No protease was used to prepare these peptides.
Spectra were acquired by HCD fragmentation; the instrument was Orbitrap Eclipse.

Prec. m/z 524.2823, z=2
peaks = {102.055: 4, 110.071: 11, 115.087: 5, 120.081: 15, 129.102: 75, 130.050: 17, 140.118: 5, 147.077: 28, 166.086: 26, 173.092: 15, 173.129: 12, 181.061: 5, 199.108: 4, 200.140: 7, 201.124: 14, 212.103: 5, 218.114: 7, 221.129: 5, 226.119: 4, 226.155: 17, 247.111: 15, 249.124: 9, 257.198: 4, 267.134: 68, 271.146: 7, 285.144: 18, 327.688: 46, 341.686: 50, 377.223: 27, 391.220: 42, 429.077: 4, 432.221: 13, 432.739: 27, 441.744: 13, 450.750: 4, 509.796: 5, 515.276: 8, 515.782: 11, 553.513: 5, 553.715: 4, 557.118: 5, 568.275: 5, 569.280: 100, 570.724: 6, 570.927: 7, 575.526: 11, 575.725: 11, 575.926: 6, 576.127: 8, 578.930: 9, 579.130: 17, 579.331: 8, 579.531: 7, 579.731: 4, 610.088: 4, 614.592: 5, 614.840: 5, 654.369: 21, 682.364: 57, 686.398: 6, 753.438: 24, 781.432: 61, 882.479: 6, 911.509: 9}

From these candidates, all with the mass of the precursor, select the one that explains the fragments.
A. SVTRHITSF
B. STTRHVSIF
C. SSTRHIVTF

Final answer: C, SSTRHIVTF.

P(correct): 0.98
Fragment matches:
  166.086 y1
  267.134 y2
  432.221 b4
  569.280 b5
  285.144 b5++
  682.364 b6
  341.686 b6++
  781.432 b7
  391.220 b7++
  882.479 b8
  441.744 b8++
  249.124 y2-H2O
  432.739 b8-H2O++
  147.077 a2
  654.369 a6
  753.438 a7
  515.276 precursor-H2O++
  173.129 int(VT-CO)
  201.124 int(VT)
  110.071 imm. H
  120.081 imm. F